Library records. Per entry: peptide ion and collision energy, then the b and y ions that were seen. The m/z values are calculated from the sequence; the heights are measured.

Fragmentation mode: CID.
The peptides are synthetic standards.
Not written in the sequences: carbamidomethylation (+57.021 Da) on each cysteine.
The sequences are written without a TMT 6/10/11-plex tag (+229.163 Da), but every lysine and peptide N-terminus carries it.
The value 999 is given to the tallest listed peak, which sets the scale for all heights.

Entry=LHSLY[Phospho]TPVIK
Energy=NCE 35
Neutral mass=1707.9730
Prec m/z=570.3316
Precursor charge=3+
 Product m/z       Height   Annotation
     340.718           30       b4(2+)
     343.254          470           b1
     376.276          509           y1
     393.768          110       y5(2+)
     462.233          380       b5(2+)
     480.313           60           b2
     489.360          999           y2
     512.757          400       b6(2+)
     515.283           20       y6(2+)
     561.283          120       b7(2+)
     588.428          140           y3
     610.818          749       b8(2+)
     615.341           20       y8(2+)
     667.360          160       b9(2+)
     680.429           30           b4
     685.481          509           y4
     786.529           70           y5
     923.459           80           b5
    1024.507          210           b6
    1029.558           20           y6

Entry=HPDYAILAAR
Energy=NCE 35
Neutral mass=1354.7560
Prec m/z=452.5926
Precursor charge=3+
 Product m/z       Height   Annotation
     175.119           40           y1
     215.642           20       y4(2+)
     246.156           60           y2
     272.184           40       y5(2+)
     290.158          350       b3(2+)
     317.193          340           y3
     367.229          480           b1
     371.690          440       b4(2+)
     389.235           30       y7(2+)
     407.208          999       b5(2+)
     430.277          759           y4
     463.750           10       b6(2+)
     464.282          360           b2
     495.274          360       y9(2+)
     520.292          190       b7(2+)
     543.361          420           y5
     555.811           60       b8(2+)
     579.309           90           b3
     591.329           20       b9(2+)
     614.398          230           y6
     742.372           30           b4
     777.462          150           y7
     813.409          150           b5
     892.489           10           y8
     926.493           30           b6

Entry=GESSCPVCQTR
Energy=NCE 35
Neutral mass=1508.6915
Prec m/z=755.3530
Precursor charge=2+
 Product m/z       Height   Annotation
     276.167           40           y2
     287.192          130           b1
     404.225          120           y3
     416.234          609           b2
     460.707           10       y7(2+)
     503.266          240           b3
     504.223           60       y8(2+)
     547.740          230       y9(2+)
     564.256          230           y4
     590.298          310           b4
     663.324           60           y5
     750.329           30           b5
     760.377          240           y6
     847.382           90           b6
     920.408          320           y7
     946.450          999           b7
    1007.440          330           y8
    1094.472          829           y9
    1106.481          300           b8
    1223.514          140          y10
    1234.539          200           b9
    1335.587          240          b10

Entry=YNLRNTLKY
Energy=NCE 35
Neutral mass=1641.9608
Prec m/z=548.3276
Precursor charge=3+
 Product m/z       Height   Annotation
     388.734          999       b4(2+)
     393.234          200           b1
     445.756          250       b5(2+)
     496.280          150       b6(2+)
     507.276          700           b2
     568.853          150       y7(2+)
     620.361          500           b3
     625.875          350       y8(2+)
     652.423          800           y3
     753.471          600           y4
     867.514          550           y5

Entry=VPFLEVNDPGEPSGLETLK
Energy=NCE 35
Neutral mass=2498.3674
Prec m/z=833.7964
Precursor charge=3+
 Product m/z       Height   Annotation
     329.239          140           b1
     376.276          679           y1
     445.281           20       y6(2+)
     489.360          210           y2
     537.324          789       y8(2+)
     573.360          110           b3
     590.407          170           y3
     601.845          290       y9(2+)
     630.356           70      y10(2+)
     678.882          999      y11(2+)
     686.444          190           b4
     719.450          190           y4
     736.396          200      y12(2+)
     793.417          180      y13(2+)
     815.486          460           b5
     842.951           30      y14(2+)
     889.556          120           y6
     907.473           80      y15(2+)
     914.555          150           b6
     964.015           70      y16(2+)
     976.588           60           y7
    1028.598          110           b7
    1037.549           30      y17(2+)
    1073.640          769           y8
    1086.075           50      y18(2+)
    1143.625          629           b8
    1202.683           50           y9
    1297.699           10          b10
    1356.757           30          y11
    1426.742          370          b11
    1471.784           20          y12

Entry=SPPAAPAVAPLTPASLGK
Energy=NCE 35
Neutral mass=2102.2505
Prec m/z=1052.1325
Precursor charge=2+
 Product m/z       Height   Annotation
     317.202           30           b1
     376.276           10           y1
     433.297           40           y2
     546.381           20           y3
     582.345          120           b4
     633.413           40           y4
     653.382          240           b5
     725.945           20      y13(2+)
     801.503          230           y6
     821.472           40           b7
     894.035          999      y17(2+)
     902.551           70           y7
     920.540          160           b8
     991.577          220           b9
    1015.635           10           y8
    1112.688          420           y9
    1183.725          200          y10
    1201.714           30          b11
    1282.793           60          y11
    1302.762           70          b12
    1353.830           10          y12
    1450.883          390          y13
    1470.852           10          b14
    1521.920           50          y14
    1670.968           10          b16
    1690.010           20          y16
    1787.063           60          y17

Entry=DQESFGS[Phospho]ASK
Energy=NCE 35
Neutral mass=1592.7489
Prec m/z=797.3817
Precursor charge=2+
 Product m/z       Height   Annotation
     345.197          569           b1
     376.276          420           y1
     463.308          330           y2
     473.256          180           b2
     496.736           10       y7(2+)
     534.345          999           y3
     561.258           30       y8(2+)
     602.298          709           b3
     625.287           40       y9(2+)
     689.330          260           b4
     701.343          100           y4
     758.365          849           y5
     836.399          270           b5
     893.420          230           b6
     905.433          130           y6
     992.465          300           y7
    1121.508           90           y8
    1131.456           20           b8
    1218.488           60           b9
    1249.566           60           y9

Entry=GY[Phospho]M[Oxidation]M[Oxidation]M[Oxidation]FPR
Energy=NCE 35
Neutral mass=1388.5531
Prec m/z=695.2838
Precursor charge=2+
 Product m/z       Height   Annotation
     272.172          719           y2
     287.192           60           b1
     357.159           20       y5(2+)
     419.240          420           y3
     530.221           90           b2
     552.192           30       y7(2+)
     566.276          160           y4
     677.257          999           b3
     713.311           70           y5
     824.292          140           b4
     860.346           50           y6
     971.328          240           b5
    1103.376           20           y7
    1118.396          599           b6
    1215.449          150           b7

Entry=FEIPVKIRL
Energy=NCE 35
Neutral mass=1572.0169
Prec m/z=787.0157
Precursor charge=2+
 Product m/z       Height   Annotation
     377.239          157           b1
     401.287           20           y3
     477.837          196       y6(2+)
     506.281          803           b2
     534.379          137       y7(2+)
     586.876           59       b6(2+)
     598.900           20       y8(2+)
     619.365          431           b3
     643.418           59       b7(2+)
     716.418           20           b4
     721.468          294       b8(2+)
     758.545           59           y4
     815.486           20           b5
     857.613           20           y5
     954.666          999           y6
    1067.750          392           y7
    1172.744           20           b6
    1196.793          196           y8
    1285.828           39           b7

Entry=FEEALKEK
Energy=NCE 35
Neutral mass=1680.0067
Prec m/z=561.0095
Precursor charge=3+
 Product m/z       Height   Annotation
     376.276          434           y1
     377.239          261           b1
     431.792          217       y3(2+)
     488.334          261       y4(2+)
     505.318          304           y2
     506.281          391           b2
     523.852          652       y5(2+)
     588.855          695       b6(2+)
     635.324          391           b3
     653.376          999       b7(2+)
     706.361          174           b4
     819.445          174           b5
     862.576           87           y3

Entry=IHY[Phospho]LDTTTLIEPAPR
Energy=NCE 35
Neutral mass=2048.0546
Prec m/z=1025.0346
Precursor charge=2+
 Product m/z       Height   Annotation
     343.254          190           b1
     440.262          659           y4
     480.313          180           b2
     499.287           20       y9(2+)
     549.811           10      y10(2+)
     569.304          340           y5
     577.278           30       b7(2+)
     607.325           40      y11(2+)
     627.802           30       b8(2+)
     663.867           20      y12(2+)
     682.388          999           y6
     684.344          220       b9(2+)
     723.343          140           b3
     740.886           60      b10(2+)
     785.382           40      y13(2+)
     795.472          410           y7
     805.407           60      b11(2+)
     836.427          799           b4
     853.934          120      b12(2+)
     889.452           70      b13(2+)
     896.520          290           y8
     937.979           60      b14(2+)
     951.454          979           b5
     997.568          529           y9
    1052.502           40           b6
    1098.615          869          y10
    1153.549           50           b7
    1213.642          250          y11
    1254.597           80           b8
    1326.726          200          y12
    1367.681          559           b9
    1480.765          380          b10
    1569.756          160          y13
    1609.808          519          b11
    1706.815          330          y14
    1777.897           60          b13
    1874.950           50          b14

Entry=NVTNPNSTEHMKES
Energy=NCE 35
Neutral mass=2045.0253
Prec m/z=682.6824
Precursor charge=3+
 Product m/z       Height   Annotation
     344.213           92           b1
     430.729          462       y5(2+)
     443.282          148           b2
     495.250           55       y6(2+)
     544.329          167           b3
     545.774          148       y7(2+)
     589.290          222       y8(2+)
     592.350          740           y3
     646.311          111       y9(2+)
     658.372          999           b4
     662.328          777      b10(2+)
     694.838          203      y10(2+)
     723.391          740           y4
     727.848          351      b11(2+)
     751.859           55      y11(2+)
     755.425           74           b5
     802.383          111      y12(2+)
     851.917          148      y13(2+)
     860.450          685           y5
     869.468          203           b6
     956.500          111           b7
     989.492          167           y6
    1057.548           74           b8
    1090.540           74           y7
    1177.572           74           y8
    1186.590          370           b9
    1388.668           19          y10